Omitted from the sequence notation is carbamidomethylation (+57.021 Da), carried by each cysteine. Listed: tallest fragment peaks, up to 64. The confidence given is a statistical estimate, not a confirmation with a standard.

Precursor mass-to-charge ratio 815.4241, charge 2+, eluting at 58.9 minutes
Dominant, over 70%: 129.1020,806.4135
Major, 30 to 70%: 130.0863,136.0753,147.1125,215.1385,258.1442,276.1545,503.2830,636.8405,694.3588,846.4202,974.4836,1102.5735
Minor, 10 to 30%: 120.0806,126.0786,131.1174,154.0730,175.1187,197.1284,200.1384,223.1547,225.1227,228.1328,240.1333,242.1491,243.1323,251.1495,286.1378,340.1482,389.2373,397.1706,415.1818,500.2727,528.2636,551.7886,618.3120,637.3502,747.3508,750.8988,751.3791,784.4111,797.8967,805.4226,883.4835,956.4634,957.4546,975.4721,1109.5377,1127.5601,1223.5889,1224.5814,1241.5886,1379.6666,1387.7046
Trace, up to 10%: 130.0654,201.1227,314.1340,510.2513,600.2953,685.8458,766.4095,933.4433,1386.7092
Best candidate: EIDGLKQVEDNLEK
Confidence in the match: high, 99%
Also possible: -
PTMs: none; Formula: C69H116N18O27; Theoretical neutral mass: 1628.8257 Da; Explained intensity: 77%; Bond coverage: 13 of 13; Stretches of unproven order: none
Peak annotations: y1-H2O 129.1020 | y1-NH3 130.0863 | y1 147.1125 | QV-CO internal 200.1384 | a2 215.1385 | b2-H2O 225.1227 | QV internal 228.1328 | b2 243.1323 | y2-H2O 258.1442 | y2 276.1545 | IDG internal 286.1378 | b3-H2O 340.1482 | y3 389.2373 | b4-H2O 397.1706 | b4 415.1818 | a5 500.2727 | y4 503.2830 | b5-H2O 510.2513 | b5 528.2636 | y9++ 551.7886 | y5-H2O 600.2953 | y5 618.3120 | y11++ 636.8405 | y12-NH3++ 685.8458 | y12++ 694.3588 | y6 747.3508 | y13++ 750.8988 | b7-H2O 766.4095 | b7 784.4111 | parent-H2O++ 806.4135 | y7 846.4202 | b8 883.4835 | y8-H2O 956.4634 | y8-NH3 957.4546 | y8 974.4836 | y9 1102.5735 | b10-H2O 1109.5377 | b10 1127.5601 | b11-H2O 1223.5889 | b11-NH3 1224.5814 | b11 1241.5886 | y12 1387.7046

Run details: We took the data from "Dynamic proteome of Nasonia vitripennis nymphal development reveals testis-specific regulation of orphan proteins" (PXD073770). Taxonomy: Nasonia vitripennis. Protease used: trypsin. The data come from Q Exactive HF.